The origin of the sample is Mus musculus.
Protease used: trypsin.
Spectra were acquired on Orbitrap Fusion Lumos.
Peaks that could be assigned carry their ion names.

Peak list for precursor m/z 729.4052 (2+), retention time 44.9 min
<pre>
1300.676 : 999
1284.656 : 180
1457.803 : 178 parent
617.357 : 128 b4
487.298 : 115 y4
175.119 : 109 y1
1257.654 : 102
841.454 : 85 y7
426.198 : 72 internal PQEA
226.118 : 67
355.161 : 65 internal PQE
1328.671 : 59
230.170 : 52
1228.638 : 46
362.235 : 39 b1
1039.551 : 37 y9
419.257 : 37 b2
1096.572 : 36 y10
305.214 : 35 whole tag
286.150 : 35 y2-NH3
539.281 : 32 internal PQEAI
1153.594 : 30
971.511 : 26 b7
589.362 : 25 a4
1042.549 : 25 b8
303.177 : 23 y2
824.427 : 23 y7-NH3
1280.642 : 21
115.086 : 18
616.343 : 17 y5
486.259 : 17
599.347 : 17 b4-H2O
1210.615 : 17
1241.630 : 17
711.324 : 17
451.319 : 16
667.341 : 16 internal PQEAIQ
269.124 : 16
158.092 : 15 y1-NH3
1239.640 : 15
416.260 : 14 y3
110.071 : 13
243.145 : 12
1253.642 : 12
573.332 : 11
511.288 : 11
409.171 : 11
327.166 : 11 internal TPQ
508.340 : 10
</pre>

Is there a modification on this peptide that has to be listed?
Yes, it is modified: a TMTpro tag on the N-terminus.

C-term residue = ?
It is arginine (R).

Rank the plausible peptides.
[TMTpro]-GGPTPQEAIQR
Est. probability: 99%
Next best: -

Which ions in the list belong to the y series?
y1, y2, y3, y4, y5, y7, y9 and y10.

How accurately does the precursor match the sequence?
Compared with the calculated m/z (729.4052), the error amounts to 0.0 ppm.

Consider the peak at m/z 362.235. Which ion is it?
The peak at m/z 362.235 comes from b1, that is, the first residue (G), charge 1+.

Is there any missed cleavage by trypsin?
No site was missed.